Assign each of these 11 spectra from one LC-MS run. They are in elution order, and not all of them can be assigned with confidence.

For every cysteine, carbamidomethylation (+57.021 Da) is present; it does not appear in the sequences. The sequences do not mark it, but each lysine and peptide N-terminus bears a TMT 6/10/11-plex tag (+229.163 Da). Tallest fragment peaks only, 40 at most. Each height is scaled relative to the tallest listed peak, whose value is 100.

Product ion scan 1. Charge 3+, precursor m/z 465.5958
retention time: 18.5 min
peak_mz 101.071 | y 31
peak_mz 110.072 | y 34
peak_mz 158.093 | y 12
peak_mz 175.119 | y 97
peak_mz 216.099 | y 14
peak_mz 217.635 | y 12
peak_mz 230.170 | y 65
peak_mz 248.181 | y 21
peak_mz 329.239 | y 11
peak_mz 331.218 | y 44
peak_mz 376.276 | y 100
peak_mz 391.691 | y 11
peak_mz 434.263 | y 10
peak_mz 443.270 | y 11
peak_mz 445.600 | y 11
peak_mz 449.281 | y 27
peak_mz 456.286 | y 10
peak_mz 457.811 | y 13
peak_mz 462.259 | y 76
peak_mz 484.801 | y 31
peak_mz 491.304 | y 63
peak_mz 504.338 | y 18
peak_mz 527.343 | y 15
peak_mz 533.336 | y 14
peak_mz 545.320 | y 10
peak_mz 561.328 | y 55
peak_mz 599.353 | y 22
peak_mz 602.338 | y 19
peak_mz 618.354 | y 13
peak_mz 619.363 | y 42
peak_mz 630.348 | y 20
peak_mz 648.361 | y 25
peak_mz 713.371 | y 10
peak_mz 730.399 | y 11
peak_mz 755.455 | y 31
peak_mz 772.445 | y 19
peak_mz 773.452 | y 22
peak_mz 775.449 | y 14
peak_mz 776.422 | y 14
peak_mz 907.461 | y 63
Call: TMVSQQDK (prob. 99%)
Formula: C53[13C]8H105N13[15N]2O19S
Measured neutral mass: 1393.766 Da
Peak labels:
- 376.28: y1
- 491.30: y2
- 619.36: y3
- 331.22: b1
- 462.26: b2
- 561.33: b3
- 648.36: b4
- 776.42: b5
- 602.34: y3-NH3
- 730.40: y4-NH3
- 630.35: b4-H2O
- 434.26: a2
- 533.34: a3
- 216.10: internal SQ
- 101.07: Imm-Q
- 230.17: intact tag

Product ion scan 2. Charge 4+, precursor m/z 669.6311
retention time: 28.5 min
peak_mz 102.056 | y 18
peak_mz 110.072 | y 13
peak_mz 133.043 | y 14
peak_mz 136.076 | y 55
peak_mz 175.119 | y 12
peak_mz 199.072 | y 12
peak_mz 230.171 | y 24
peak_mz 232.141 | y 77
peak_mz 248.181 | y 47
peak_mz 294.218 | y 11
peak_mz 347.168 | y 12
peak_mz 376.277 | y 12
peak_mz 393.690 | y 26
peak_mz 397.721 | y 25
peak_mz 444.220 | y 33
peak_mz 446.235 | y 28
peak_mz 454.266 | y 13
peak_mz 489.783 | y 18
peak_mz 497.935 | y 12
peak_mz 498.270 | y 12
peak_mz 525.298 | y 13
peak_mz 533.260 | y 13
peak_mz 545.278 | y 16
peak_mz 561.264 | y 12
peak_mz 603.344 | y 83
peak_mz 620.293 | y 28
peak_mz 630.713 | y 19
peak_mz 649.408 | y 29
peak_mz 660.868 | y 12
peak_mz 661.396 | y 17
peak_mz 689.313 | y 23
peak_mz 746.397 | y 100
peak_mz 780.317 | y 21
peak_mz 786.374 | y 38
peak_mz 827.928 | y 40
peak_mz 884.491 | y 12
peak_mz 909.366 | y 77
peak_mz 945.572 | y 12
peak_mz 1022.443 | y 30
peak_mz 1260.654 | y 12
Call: KPEKPLFSSTSPQDSSPR (prob. 90%)
Formula: C110[13C]12H198N27[15N]3O36
Measured neutral mass: 2674.495 Da
Peak labels:
- 175.12: y1
- 446.24: y4
- 561.26: y5
- 689.31: y6
- 786.37: y7
- 393.69: y7²⁺
- 294.22: b1²⁺
- 945.57: b11²⁺
- 630.71: b11³⁺
- 102.06: Imm-E
- 230.17: intact tag

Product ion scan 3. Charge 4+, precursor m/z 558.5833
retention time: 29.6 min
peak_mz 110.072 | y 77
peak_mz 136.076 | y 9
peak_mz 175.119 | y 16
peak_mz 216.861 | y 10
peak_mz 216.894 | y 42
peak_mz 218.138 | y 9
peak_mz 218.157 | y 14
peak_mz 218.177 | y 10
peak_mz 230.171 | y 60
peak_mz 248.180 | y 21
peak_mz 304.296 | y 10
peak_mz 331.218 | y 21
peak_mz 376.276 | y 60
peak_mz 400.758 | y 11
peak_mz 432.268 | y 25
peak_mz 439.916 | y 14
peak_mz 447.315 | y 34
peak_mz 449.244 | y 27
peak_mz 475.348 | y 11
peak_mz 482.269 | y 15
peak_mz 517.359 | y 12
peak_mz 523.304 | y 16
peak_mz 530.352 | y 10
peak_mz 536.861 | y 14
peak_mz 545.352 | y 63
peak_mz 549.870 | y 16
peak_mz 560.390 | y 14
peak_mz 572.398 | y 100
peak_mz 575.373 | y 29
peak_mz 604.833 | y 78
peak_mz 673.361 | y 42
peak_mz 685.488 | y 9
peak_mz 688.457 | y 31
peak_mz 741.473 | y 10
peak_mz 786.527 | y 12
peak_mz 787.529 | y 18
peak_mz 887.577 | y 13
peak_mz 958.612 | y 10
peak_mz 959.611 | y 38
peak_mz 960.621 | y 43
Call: EAKEEYHVVIQAK (prob. 99%)
Formula: C93[13C]12H170N21[15N]3O28
Measured neutral mass: 2230.304 Da
Peak labels:
- 376.28: y1
- 447.32: y2
- 575.37: y3
- 688.46: y4
- 787.53: y5
- 523.30: b5²⁺
- 604.83: b6²⁺
- 673.36: b7²⁺
- 449.24: b7³⁺
- 482.27: b8³⁺
- 331.22: a1
- 110.07: Imm-H
- 136.08: Imm-Y
- 230.17: intact tag

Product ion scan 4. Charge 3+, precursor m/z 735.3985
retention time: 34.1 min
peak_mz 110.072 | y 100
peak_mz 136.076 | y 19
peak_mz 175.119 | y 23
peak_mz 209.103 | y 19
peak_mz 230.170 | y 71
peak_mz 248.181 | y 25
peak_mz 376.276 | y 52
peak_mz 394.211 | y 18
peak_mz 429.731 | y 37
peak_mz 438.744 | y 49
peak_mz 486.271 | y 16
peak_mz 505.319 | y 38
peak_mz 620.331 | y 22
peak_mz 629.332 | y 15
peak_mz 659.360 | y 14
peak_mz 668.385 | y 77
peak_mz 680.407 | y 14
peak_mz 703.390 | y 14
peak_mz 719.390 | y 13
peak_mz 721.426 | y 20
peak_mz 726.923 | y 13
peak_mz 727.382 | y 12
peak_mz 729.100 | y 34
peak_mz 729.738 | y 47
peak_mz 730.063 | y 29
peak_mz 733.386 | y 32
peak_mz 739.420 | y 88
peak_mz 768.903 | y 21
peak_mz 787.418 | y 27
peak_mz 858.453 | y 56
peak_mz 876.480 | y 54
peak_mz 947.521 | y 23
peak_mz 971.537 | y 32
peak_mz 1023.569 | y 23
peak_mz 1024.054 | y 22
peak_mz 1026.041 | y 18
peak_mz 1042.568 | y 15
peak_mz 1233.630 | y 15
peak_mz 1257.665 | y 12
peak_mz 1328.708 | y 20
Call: EQTAQAIANTAHAYEK (prob. 99%)
Formula: C90[13C]8H156N24[15N]2O31
Measured neutral mass: 2203.174 Da
Peak labels:
- 376.28: y1
- 505.32: y2
- 668.39: y3
- 739.42: y4
- 876.48: y5
- 438.74: y5²⁺
- 947.52: y6
- 659.36: b4
- 787.42: b5
- 858.45: b6
- 971.54: b7
- 1042.57: b8
- 1257.67: b10
- 1328.71: b11
- 733.39: b12²⁺
- 768.90: b13²⁺
- 209.10: internal AH
- 110.07: Imm-H
- 136.08: Imm-Y
- 230.17: intact tag

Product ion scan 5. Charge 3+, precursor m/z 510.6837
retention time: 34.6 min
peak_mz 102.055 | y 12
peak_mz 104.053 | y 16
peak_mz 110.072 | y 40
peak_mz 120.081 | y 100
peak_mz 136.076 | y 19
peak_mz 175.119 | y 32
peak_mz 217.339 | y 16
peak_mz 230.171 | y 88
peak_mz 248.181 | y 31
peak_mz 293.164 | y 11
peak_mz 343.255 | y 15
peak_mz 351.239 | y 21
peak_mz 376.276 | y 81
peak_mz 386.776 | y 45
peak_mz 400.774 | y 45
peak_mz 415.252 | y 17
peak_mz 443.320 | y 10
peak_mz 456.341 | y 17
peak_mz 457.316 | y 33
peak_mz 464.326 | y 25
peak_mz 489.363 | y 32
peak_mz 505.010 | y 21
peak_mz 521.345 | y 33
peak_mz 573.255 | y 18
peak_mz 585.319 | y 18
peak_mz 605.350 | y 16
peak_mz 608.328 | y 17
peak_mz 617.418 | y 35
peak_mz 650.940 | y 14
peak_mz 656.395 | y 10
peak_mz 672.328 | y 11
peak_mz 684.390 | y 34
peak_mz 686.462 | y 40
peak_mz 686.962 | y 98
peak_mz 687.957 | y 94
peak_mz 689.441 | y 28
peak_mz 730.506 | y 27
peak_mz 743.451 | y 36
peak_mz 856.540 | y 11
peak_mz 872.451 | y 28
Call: KNVLQLK (prob. 99%)
Formula: C62[13C]12H131N14[15N]3O16
Measured neutral mass: 1529.029 Da
Peak labels:
- 376.28: y1
- 489.36: y2
- 617.42: y3
- 730.51: y4
- 351.24: b2²⁺
- 400.77: b3²⁺
- 457.32: b4²⁺
- 521.35: b5²⁺
- 505.01: parent-NH3³⁺
- 230.17: intact tag
Likely interfering peptide: LLETGLVNM[Oxidation]HR, charge 3, m/z 509.96; its peaks: y1 175.12, b2 456.34, y4 573.26, y5 672.33, b5 743.45, b6 856.54

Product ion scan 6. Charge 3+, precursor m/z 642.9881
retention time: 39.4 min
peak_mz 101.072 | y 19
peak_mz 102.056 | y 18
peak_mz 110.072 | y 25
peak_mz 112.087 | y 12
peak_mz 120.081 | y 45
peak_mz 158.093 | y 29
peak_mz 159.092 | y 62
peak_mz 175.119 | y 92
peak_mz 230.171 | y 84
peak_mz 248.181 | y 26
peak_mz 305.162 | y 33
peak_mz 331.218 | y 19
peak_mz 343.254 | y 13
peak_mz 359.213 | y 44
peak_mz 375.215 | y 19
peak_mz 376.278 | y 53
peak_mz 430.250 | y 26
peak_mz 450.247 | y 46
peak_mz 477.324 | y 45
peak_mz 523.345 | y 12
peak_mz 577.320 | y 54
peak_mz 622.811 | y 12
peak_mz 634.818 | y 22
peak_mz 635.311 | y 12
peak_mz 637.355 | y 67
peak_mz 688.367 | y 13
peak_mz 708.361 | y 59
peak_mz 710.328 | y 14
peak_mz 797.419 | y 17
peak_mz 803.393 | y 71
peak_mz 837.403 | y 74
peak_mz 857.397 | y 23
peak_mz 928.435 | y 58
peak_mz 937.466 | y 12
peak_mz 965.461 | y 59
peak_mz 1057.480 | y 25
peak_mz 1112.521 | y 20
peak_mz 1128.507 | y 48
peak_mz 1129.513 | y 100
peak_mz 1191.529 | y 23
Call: INCADWSDVCTK (prob. 99%)
Formula: C76[13C]8H133N19[15N]2O26S2
Measured neutral mass: 1925.942 Da
Peak labels:
- 376.28: y1
- 477.32: y2
- 637.36: y3
- 343.25: b1
- 688.37: b4
- 803.39: b5
- 1191.53: b8
- 159.09: Imm-W
- 230.17: intact tag

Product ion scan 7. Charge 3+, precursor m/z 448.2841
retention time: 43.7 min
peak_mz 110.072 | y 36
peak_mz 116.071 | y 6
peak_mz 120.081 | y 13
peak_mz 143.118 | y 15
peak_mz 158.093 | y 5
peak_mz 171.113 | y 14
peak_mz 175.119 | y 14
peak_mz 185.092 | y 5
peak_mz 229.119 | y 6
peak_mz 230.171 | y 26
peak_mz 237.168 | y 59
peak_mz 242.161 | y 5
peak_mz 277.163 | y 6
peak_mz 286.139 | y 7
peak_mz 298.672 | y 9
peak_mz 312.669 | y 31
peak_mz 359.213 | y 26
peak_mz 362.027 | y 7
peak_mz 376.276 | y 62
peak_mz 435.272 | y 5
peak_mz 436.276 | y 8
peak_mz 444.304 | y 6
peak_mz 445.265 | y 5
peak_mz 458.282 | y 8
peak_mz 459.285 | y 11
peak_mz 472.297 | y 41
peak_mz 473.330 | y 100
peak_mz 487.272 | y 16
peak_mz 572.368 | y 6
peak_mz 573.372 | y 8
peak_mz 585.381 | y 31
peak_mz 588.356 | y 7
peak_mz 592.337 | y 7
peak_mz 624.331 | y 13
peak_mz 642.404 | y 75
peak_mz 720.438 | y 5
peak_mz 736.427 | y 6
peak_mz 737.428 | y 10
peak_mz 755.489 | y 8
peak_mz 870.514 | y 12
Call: EILGLDPK (prob. 99%)
Formula: C56[13C]8H109N11[15N]2O17
Measured neutral mass: 1341.830 Da
Peak labels:
- 376.28: y1
- 473.33: y2
- 237.17: y2²⁺
- 588.36: y3
- 436.28: y6²⁺
- 359.21: b1
- 472.30: b2
- 585.38: b3
- 642.40: b4
- 755.49: b5
- 870.51: b6
- 444.30: a2
- 143.12: internal LG-CO
- 171.11: internal LG
- 229.12: internal LD
- 286.14: internal GLD
- 230.17: intact tag

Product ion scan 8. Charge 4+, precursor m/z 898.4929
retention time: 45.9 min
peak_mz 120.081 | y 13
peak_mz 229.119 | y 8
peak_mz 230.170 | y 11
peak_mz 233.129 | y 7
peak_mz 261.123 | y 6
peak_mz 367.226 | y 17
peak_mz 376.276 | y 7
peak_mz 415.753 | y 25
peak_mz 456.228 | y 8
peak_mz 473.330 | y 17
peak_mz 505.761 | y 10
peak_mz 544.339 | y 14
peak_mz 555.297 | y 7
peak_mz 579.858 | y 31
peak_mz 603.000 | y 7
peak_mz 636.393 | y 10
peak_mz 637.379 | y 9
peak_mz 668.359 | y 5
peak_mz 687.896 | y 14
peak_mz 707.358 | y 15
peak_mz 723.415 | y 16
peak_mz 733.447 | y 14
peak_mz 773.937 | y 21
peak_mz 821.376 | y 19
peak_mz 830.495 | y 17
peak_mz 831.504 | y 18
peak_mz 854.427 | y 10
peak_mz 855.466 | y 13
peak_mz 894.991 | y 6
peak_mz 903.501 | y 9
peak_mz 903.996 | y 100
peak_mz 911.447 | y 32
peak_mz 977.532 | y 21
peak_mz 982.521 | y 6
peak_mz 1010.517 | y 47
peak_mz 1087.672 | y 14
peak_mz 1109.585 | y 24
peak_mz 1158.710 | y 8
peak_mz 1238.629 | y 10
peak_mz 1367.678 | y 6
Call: HTEAPLLVVDKPLMEDSEGPGSPPPYK (prob. 90%)
Formula: C154[13C]12H263N34[15N]3O48S
Measured neutral mass: 3589.942 Da
Peak labels:
- 376.28: y1
- 636.39: y3
- 733.45: y4
- 830.50: y5
- 415.75: y5²⁺
- 367.23: b1
- 668.36: b4
- 831.50: b11²⁺
- 230.17: intact tag
Likely interfering peptide: YAQDFGVVEENCFPYTATDAPCKPK, charge 4, m/z 899.46; its peaks: y2 473.33, b4 707.36, b5 854.43, b6 911.45, b7 1010.52, y5 1087.67, b8 1109.59, y6 1158.71, b9 1238.63

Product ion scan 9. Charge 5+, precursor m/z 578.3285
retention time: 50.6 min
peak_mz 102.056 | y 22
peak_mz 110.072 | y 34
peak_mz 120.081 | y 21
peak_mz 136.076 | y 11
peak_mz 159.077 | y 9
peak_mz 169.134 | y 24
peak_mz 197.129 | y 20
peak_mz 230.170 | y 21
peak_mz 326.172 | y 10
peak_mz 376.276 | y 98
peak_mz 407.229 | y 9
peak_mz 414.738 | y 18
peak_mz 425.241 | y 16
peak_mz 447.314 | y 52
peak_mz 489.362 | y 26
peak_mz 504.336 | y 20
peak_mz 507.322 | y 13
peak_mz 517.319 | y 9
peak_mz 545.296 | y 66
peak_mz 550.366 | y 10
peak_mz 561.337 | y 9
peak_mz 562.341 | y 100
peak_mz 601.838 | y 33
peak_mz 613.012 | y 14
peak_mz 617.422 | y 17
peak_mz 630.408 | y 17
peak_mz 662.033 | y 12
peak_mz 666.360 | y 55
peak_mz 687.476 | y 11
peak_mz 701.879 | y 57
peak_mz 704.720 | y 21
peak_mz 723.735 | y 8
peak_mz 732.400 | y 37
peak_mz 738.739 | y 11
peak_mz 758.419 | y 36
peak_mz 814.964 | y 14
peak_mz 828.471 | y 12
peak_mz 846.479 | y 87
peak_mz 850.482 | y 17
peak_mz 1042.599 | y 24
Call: KEEEDLEALIAHFQTLDAK (prob. 99%)
Formula: C121[13C]12H214N27[15N]3O40
Measured neutral mass: 2886.606 Da
Peak labels:
- 376.28: y1
- 447.31: y2
- 562.34: y3
- 545.30: b5²⁺
- 601.84: b6²⁺
- 666.36: b7²⁺
- 701.88: b8²⁺
- 758.42: b9²⁺
- 814.96: b10²⁺
- 850.48: b11²⁺
- 613.01: b12³⁺
- 662.03: b13³⁺
- 704.72: b14³⁺
- 102.06: Imm-E
- 110.07: Imm-H
- 120.08: Imm-F
- 230.17: intact tag

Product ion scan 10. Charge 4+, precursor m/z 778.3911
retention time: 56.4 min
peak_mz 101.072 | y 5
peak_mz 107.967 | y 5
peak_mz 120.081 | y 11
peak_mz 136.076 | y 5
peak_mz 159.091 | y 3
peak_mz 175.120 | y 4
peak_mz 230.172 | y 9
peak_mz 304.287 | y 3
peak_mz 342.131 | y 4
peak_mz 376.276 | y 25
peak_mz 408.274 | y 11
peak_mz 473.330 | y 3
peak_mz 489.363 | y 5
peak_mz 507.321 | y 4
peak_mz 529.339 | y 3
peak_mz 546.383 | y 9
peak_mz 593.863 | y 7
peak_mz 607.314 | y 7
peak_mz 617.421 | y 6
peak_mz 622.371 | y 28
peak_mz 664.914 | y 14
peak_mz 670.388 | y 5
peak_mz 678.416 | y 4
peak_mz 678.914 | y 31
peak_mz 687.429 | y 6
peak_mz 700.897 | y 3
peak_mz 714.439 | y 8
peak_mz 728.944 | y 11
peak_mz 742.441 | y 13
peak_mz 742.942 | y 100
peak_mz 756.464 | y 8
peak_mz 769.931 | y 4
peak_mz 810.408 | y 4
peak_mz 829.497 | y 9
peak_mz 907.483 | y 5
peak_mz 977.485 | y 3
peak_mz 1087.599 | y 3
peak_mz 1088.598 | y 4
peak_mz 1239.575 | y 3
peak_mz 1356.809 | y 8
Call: M[Oxidation]VMPSWFDLMGLSPDAPEDEAGIK (prob. 70%); alternatively MVM[Oxidation]PSWFDLMGLSPDAPEDEAGIK (prob. 20%)
Localization is not certain.
Measured neutral mass: 3109.535 Da
Peak labels for the leading candidate:
- 376.28: y1
- 489.36: y2
- 546.38: y3
- 617.42: y4
- 1087.60: y8
- 607.31: b3
- 977.49: b6
- 1239.58: b8
- 120.08: Imm-F
- 159.09: Imm-W
- 230.17: intact tag
- 1088.60: y8 isotope

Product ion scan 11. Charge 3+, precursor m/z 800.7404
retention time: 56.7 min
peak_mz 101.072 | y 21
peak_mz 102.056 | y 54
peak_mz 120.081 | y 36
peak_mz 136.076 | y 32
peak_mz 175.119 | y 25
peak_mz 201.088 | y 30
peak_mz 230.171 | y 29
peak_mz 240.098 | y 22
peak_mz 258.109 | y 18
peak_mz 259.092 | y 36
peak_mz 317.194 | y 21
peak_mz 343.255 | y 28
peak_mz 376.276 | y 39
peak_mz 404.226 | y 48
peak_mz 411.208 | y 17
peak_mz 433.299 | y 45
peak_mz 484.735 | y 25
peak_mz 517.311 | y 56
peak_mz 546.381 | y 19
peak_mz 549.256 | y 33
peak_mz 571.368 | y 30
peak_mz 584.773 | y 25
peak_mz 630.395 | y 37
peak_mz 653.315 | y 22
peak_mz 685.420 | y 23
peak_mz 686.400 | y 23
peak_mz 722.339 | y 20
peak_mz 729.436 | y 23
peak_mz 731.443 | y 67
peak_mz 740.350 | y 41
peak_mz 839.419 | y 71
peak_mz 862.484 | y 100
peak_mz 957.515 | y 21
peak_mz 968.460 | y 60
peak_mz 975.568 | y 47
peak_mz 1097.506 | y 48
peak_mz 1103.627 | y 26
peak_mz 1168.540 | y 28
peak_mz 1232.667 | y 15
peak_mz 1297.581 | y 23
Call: EMYSVEEAEQLMTLISAAR (prob. 99%)
Formula: C100[13C]4H171N24[15N]O35S2
Measured neutral mass: 2399.199 Da
Peak labels:
- 175.12: y1
- 317.19: y3
- 404.23: y4
- 517.31: y5
- 630.40: y6
- 731.44: y7
- 862.48: y8
- 975.57: y9
- 1103.63: y10
- 1232.67: y11
- 653.32: b3
- 740.35: b4
- 839.42: b5
- 968.46: b6
- 1097.51: b7
- 1168.54: b8
- 1297.58: b9
- 722.34: b4-H2O
- 201.09: internal EA
- 240.10: internal EQ-H2O
- 258.11: internal EQ
- 259.09: internal EE
- 101.07: Imm-Q
- 102.06: Imm-E
- 136.08: Imm-Y
- 230.17: intact tag

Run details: This sample is of Rattus norvegicus origin. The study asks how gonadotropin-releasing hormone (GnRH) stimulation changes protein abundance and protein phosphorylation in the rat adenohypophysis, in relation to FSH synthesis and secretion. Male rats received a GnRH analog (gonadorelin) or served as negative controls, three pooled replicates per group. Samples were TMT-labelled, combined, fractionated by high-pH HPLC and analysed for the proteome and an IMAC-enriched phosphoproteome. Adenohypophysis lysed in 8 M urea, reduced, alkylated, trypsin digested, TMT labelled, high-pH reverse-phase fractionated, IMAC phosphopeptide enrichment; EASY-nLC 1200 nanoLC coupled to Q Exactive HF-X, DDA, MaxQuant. Sample conditions: material: adenohypophysis; multiplexed conditions: negative control and GnRH (gonadorelin) treated. Digestion: trypsin. Fragmented by HCD.